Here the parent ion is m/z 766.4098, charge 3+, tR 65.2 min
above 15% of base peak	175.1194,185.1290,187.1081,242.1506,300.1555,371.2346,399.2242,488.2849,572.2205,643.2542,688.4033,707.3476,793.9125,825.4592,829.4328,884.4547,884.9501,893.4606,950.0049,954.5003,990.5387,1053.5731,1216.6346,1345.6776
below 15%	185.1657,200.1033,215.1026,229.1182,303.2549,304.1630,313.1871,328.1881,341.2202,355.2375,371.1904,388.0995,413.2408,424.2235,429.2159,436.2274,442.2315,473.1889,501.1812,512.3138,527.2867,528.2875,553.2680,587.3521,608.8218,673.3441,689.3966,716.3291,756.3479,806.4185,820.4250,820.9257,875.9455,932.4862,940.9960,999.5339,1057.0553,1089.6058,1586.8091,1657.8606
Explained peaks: [(175.1194, "y1"), (185.1290, "b2"), (187.1081, "internal-DV-CO"), (200.1033, "internal-QA"), (215.1026, "internal-DV"), (229.1182, "internal-LD"), (242.1506, "internal-IQ"), (300.1555, "b3"), (304.1630, "y2"), (313.1871, "internal-IQA"), (328.1881, "internal-LDV"), (341.2202, "internal-VIQ"), (371.1904, "internal-GK(prop)E"), (399.2242, "b4"), (413.2408, "internal-VK(prop)E"), (442.2315, "internal-AGK(prop)E"), (488.2849, "y3"), (512.3138, "b5"), (527.2867, "y8(2+)"), (587.3521, "y4"), (608.8218, "y9(2+)"), (673.3441, "y10(2+)"), (688.4033, "y5"), (793.9125, "y12(2+)"), (820.4250, "y13-H2O(2+)"), (820.9257, "y13-NH3(2+)"), (825.4592, "y6"), (829.4328, "y13(2+)"), (884.4547, "y14-H2O(2+)"), (884.9501, "y14-NH3(2+)"), (893.4606, "y14(2+)"), (940.9960, "y15-H2O(2+)"), (950.0049, "y15(2+)"), (954.5003, "y7"), (990.5387, "y16-H2O(2+)"), (999.5339, "y16(2+)"), (1053.5731, "y8"), (1057.0553, "y17(2+)"), (1216.6346, "y9"), (1345.6776, "y10"), (1586.8091, "y12"), (1657.8606, "y13")]
Candidates, best first:
1. ALDVIQAGK(prop)EYVEHTVK(prop)ER, 90%
Mods: propionylation on K9 and propionylation on K17
Error: +0.5 ppm
Share of listed intensity explained: 79%
From protein: DnaJ homolog subfamily C member 8 (DNAJC8, O75937)
Position in protein: 119-137
Taxon: Homo sapiens
Observed mass: 2296.208 Da
Order not fixed by the main ion series: A1-L2, G8-K9

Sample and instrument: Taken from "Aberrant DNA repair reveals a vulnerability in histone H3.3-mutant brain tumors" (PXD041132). Organism(s): Homo sapiens. Protease for the digest: trypsin. Note that the data were acquired on Q Exactive HF with HCD fragmentation.